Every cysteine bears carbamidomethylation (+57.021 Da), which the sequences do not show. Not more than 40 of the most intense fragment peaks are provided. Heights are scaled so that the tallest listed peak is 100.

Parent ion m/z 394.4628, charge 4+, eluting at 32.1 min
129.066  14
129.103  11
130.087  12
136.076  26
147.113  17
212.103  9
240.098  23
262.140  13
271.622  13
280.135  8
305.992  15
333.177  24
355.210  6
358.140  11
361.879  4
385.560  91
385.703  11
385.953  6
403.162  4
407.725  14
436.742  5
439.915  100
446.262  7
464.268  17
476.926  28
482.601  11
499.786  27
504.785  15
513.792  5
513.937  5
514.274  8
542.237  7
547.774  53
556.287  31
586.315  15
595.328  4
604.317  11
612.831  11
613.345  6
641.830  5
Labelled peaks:
147.113 → y1
262.140 → y2
333.177 → y3
446.262 → y4
407.725 → y7++
464.268 → y8++
499.786 → y9++
385.560 → y10+++
439.915 → y11+++
482.601 → y12+++
129.103 → y1-H2O
130.087 → y1-NH3
240.098 → b2-H2O
403.162 → b3-H2O
280.135 → b4-H2O++
556.287 → b9-H2O++
612.831 → b10-H2O++
136.076 → Imm-Y
What it could be:
1. EQYRALRPDLADK (99%)
Chemical formula: C68H111N21O22
Calculated mass: 1573.8213 Da
Mass error: +0.5 ppm
Matched intensity: 64%
Cleavages seen: 10 of 12
Protein: 5'(3')-deoxyribonucleotidase, cytosolic type (NT5C, Q8TCD5)
Organism: Homo sapiens
Precursor neutral mass: 1573.822 Da

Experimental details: The sample was sourced from Homo sapiens. Peptides were produced with trypsin as the protease. MS/MS fragmentation: HCD.